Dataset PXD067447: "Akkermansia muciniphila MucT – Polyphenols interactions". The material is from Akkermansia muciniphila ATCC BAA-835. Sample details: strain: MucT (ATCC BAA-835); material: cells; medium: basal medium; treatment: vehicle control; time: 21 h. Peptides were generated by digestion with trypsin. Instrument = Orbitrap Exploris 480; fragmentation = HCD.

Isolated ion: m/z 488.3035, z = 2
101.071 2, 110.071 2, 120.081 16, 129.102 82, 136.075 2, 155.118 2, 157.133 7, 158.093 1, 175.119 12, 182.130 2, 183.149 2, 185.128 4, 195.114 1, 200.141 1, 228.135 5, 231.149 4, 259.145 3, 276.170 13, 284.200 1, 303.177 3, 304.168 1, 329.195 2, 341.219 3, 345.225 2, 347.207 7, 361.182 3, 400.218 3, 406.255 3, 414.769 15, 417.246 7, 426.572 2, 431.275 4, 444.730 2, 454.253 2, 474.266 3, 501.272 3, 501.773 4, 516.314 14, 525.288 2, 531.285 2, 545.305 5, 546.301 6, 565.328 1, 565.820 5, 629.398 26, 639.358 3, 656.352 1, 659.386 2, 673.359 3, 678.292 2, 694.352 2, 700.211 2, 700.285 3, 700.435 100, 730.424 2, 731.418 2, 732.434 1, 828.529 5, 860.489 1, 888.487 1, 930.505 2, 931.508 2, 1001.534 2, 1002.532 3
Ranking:
1. FKALVLER (prob. 0.99)
Molecular formula: C46H78N12O11 | Calculated monoisotopic mass: 974.5913 Da | Matched intensity: 52% | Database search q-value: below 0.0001 | Source protein: Pyruvate, phosphate dikinase (Amuc_1974, B2UNS1) | Protein positions: 208-215 | Organism: Akkermansia muciniphila | Neutral mass: 974.592 Da | Stretches of unproven order: L6-E7
Ion assignments:
m/z 700.435: y6+
m/z 629.398: y5+
m/z 120.081: imm(F)
m/z 414.769: y7++
m/z 516.314: y4+
m/z 276.170: b2+
m/z 175.119: y1+
m/z 347.207: b3+
m/z 417.246: y3+
m/z 828.529: y7+
m/z 406.255: y7-NH3++
m/z 400.218: y3-NH3+
m/z 259.145: b2-NH3+
m/z 329.195: b3-H2O+
m/z 158.093: y1-NH3+
m/z 200.141: internal KA
Another precursor seems to contribute: ALFKAAEALDKAGR (3+), giving b2+ 185.128, y3+ 303.177, y4+ 431.275, y5+ 546.301, y6+ 659.386, y7+ 730.424, y9+ 930.505, y10+ 1001.534